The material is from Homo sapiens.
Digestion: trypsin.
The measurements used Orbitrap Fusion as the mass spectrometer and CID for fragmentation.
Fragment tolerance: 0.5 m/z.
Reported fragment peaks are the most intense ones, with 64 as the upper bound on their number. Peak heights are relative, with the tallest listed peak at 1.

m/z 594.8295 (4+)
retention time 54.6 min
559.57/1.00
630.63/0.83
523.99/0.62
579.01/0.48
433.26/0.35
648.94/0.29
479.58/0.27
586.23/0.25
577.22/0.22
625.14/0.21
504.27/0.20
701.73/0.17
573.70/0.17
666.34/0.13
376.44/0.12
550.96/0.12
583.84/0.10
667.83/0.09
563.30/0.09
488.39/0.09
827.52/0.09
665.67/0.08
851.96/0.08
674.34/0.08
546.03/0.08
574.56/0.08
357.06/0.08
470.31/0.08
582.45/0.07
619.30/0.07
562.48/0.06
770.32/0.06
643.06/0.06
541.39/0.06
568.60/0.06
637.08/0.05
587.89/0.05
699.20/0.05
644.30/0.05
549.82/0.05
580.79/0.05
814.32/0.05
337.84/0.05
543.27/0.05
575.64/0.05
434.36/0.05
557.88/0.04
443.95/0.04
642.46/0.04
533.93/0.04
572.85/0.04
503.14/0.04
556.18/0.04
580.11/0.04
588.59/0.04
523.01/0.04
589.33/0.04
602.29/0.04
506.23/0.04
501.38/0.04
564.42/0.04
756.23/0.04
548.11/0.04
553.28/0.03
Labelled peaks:
376.44,y1 +K(tmt)
433.26,y2 +G
504.27,y3 +A
674.34,y4 +K(ac)
630.63,y10^2
666.34,y11^2 +A
701.73,y12^2 +A
488.39,b9^2
523.99,b10^2 +A
559.57,b11^2 +A
851.96,b17^2
579.01,b12-H2O^2
434.36,y2 13C
Ranked matches: {"(tmt)-VASGSTATAAAGPSC(cam)ALK(ac)AGK(tmt)": "confident"}
Modifications: a TMT 6/10/11-plex tag on the N-terminus, carbamidomethylation on C15, acetylation on K18 and a TMT 6/10/11-plex tag on K21
Calculated monoisotopic mass: 2375.2884 Da
Protein: DNA-binding protein inhibitor ID-1 (ID1, P41134)
Residues the ladder does not order: V1-A9, G12-L17